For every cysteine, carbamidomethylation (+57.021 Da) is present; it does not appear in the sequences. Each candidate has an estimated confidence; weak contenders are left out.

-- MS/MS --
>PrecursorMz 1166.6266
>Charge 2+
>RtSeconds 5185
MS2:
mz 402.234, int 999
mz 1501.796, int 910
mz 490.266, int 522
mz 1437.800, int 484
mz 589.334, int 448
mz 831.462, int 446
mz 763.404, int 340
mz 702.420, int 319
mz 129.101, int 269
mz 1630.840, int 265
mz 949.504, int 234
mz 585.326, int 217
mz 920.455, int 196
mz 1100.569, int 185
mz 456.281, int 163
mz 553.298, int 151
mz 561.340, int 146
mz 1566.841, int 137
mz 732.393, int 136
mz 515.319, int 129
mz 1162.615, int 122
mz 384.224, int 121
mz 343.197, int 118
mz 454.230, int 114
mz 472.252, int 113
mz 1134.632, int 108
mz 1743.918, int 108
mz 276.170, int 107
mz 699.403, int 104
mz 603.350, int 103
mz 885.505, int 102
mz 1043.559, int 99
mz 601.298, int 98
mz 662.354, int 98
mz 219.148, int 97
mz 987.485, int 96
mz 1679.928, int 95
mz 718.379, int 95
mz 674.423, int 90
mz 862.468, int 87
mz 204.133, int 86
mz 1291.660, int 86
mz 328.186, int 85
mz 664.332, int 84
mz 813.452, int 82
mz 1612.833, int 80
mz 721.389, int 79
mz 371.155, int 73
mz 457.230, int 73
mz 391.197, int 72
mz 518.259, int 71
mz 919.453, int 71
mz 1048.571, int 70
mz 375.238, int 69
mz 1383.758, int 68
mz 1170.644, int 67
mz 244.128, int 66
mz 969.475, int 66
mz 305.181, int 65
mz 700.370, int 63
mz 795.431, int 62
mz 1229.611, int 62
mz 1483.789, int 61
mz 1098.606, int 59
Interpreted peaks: 204.133 [y2 +GK] | 305.181 [y3 +T] | 402.234 [y4 +P] | 515.319 [y5 +I] | 662.354 [y6 +M[+15.9949]] | 763.404 [y7 +T] | 862.468 [y8 +V] | 949.504 [y9 +S] | 1048.571 [y10 +V] | 1162.615 [y11 +N] | 1291.660 [y12 +E] | 1501.796 [y14 +PL] | 1630.840 [y15 +E] | 1743.918 [y16 +I] | 1043.559 [y19^2+ +KDV] | 375.238 [b3 +VFK] | 490.266 [b4 +D] | 589.334 [b5 +V] | 702.420 [b6 +I] | 831.462 [b7 +E] | 1170.644 [b10 +PLE] | 1383.758 [b12 +NV] | 129.101 [y1-18] | 384.224 [y4-18] | 699.403 [y7-64] | 885.505 [y9-64] | 1437.800 [y14-64] | 1483.789 [y14-18] | 1566.841 [y15-64] | 1612.833 [y15-18] | 1679.928 [y16-64] | 472.252 [b4-18] | 813.452 [b7-18] | 219.148 [a2] | 561.340 [a5] | 674.423 [a6] | 1134.632 [p-64^2+] | 244.128 [int. KD] | 276.170 [int. FK] | 328.186 [int. DVI] | 343.197 [int. KDV] | 391.197 [int. FKD] | 454.230 [int. PLEN] | 456.281 [int. KDVI] | 457.230 [int. DVIE] | 553.298 [int. PLENV]
Plausible peptides:
1. VFKDVIEPLENVSVTM[+15.9949]IPTGK, probability 99%
Modified residues: oxidation on M16
Elemental formula: C105H174N24O33S
Monoisotopic mass: 2331.2396 Da
Mass error: -0.4 ppm
Intensity explained: 83%
Backbone bonds with an ion: 17 of 20
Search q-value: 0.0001
Residues whose order the peaks leave open: V1-F2, P8-L9, G20-K21

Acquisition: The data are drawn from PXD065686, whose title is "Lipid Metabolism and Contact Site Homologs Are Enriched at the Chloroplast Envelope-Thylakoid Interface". The sample is from Lathyrus oleraceus. Sample conditions: material: chloroplast membrane fraction; extract: sucrose gradient membrane fraction, in-gel tryptic digest. Protein cleavage by trypsin. Spectrometer: Orbitrap Eclipse.